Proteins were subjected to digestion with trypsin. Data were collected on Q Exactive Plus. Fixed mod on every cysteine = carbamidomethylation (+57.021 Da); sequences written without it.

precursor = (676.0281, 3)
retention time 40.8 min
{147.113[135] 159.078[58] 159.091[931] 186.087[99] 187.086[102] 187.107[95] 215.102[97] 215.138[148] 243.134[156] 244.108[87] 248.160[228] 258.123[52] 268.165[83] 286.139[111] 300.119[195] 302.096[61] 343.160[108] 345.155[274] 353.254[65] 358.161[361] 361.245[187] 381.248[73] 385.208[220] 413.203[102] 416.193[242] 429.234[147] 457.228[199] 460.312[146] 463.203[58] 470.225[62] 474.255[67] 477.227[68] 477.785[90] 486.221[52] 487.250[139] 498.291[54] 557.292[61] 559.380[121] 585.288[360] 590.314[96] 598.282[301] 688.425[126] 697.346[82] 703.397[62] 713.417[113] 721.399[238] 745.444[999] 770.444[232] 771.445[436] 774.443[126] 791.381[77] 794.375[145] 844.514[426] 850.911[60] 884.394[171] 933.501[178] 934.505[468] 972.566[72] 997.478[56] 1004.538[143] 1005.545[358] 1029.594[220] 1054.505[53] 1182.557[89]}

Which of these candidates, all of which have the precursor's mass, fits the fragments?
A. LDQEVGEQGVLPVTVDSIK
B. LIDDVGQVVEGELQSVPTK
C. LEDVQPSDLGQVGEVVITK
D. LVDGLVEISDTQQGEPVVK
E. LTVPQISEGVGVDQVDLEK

C: LEDVQPSDLGQVGEVVITK. b and y ions matched: 4 for A, 3 for B, 19 for C, 3 for D and 2 for E.

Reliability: 99%
Annotation: y1 = 147.113, y2 = 248.160, y3 = 361.245, y4 = 460.312, y5 = 559.380, y6 = 688.425, y7 = 745.444, y8 = 844.514, y9 = 972.566, y10 = 1029.594, y14++ = 721.399, b2 = 243.134, b3 = 358.161, b4 = 457.228, b5 = 585.288, b8 = 884.394, b9 = 997.478, b10 = 1054.505, b11 = 1182.557, y9-H2O++ = 477.785, a2 = 215.138, a4 = 429.234, a5 = 557.292, internal GQ = 186.087, internal DV-CO = 187.107, internal DV = 215.102, internal DLG = 286.139, internal PSD = 300.119, internal DVQ = 343.160, internal VGEV = 385.208, internal PSDL = 413.203, internal PSDLG = 470.225, internal PSDLGQ = 598.282
Probable second peptide in the scan: TGWAYGPENLIK (2+), giving b2 = 159.078, b3 = 345.155, b4 = 416.193, y6 = 713.417, y7 = 770.444, y8 = 933.501, y9 = 1004.538